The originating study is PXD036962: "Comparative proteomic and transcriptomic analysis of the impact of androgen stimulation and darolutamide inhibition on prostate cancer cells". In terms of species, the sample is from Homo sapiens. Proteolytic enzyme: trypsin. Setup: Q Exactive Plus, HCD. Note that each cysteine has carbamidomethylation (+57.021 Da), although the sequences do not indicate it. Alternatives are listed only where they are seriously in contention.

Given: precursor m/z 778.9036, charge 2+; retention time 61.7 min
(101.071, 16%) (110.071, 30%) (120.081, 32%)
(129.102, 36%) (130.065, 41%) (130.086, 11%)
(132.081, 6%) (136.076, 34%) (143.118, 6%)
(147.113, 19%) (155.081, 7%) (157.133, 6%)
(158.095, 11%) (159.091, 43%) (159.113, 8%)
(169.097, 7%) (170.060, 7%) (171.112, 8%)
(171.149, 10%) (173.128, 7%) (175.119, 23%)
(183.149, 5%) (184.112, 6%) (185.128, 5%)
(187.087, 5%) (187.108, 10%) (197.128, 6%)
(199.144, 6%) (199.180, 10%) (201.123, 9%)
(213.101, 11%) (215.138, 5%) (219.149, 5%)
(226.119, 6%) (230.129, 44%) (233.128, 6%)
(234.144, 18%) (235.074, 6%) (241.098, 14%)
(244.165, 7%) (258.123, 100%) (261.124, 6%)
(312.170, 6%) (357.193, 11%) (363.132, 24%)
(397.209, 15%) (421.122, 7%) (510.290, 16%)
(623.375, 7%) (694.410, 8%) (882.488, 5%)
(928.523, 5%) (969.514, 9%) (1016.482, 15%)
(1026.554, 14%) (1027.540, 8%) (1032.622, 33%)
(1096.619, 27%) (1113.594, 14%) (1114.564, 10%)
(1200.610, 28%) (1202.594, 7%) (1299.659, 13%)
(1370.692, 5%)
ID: WAVSSGSSTALLYSK (confident, 99%)
Modifications: none; Formula: C70H109N17O23; Calculated monoisotopic mass: 1555.7882 Da; Precursor mass error: +2.8 ppm; Bonds covered: 13 of 14; Neutral mass: 1555.793 Da; Stretches of unproven order: S8-T9
Peak labels: {"129.102": "y1-18", "130.086": "y1-17", "136.076": "Imm-Y", "143.118": "int. AV-28", "147.113": "y1", "157.133": "int. AL-28", "159.091": "Imm-W", "159.113": "int. VS-28", "169.097": "int. VS-18", "171.112": "int. AV", "185.128": "int. AL", "187.108": "int. VS", "230.129": "a2", "234.144": "y2", "258.123": "b2", "357.193": "b3", "397.209": "y3", "510.290": "y4", "623.375": "y5", "694.410": "y6", "882.488": "y8", "969.514": "y9", "1026.554": "y10", "1113.594": "y11", "1200.610": "y12", "1299.659": "y13", "1370.692": "y14"}